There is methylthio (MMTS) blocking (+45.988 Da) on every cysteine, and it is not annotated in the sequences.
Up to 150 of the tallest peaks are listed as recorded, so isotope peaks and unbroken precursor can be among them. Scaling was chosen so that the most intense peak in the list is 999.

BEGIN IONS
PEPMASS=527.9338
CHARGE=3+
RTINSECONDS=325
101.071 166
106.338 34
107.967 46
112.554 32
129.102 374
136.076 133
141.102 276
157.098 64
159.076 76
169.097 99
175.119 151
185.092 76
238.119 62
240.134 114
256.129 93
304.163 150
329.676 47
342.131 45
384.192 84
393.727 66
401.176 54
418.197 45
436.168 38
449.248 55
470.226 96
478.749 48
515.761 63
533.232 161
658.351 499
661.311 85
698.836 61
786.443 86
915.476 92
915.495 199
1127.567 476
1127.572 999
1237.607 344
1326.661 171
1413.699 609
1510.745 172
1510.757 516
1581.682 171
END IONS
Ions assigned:
175.119: y1 +R
304.163: y2 +E
658.351: y5 +PKE
329.676: y5 2+
786.443: y6 +K
393.727: y6 2+
915.495: y7 +E
515.761: y8 2+ +D
1127.572: y9 +P
1326.661: y11 +AQ
1413.699: y12 +S
1510.745: y13 +P
169.097: b2 +AP
256.129: b3 +S
449.248: y7-H2O 2+
1237.607: y10-H2O
698.836: y12-NH3 2+
238.119: b3-H2O
141.102: a2
157.098: internal-PS-CO
159.076: internal-SA
185.092: internal-PS
342.131: internal-PDE
470.226: internal-PDEK
101.071: imm Q
Proposed sequence: APSAQPDEKPKEER
Match probability: 99%
Chemical formula: C66H108N20O25; Monoisotopic mass: 1580.7794 Da; Backbone bonds with an ion: 10 of 13; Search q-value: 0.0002

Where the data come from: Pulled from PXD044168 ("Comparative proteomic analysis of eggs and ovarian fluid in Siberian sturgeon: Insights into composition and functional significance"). This sample is of Acipenser baerii origin. Comparative proteomic study of eggs and ovarian fluid collected from the same five hormonally stimulated Siberian sturgeon females in the spawning season. The aim was to characterise the protein composition of both materials and identify differentially abundant proteins and their functions. Protein cleavage by trypsin. Spectra were acquired on Orbitrap Exploris 480.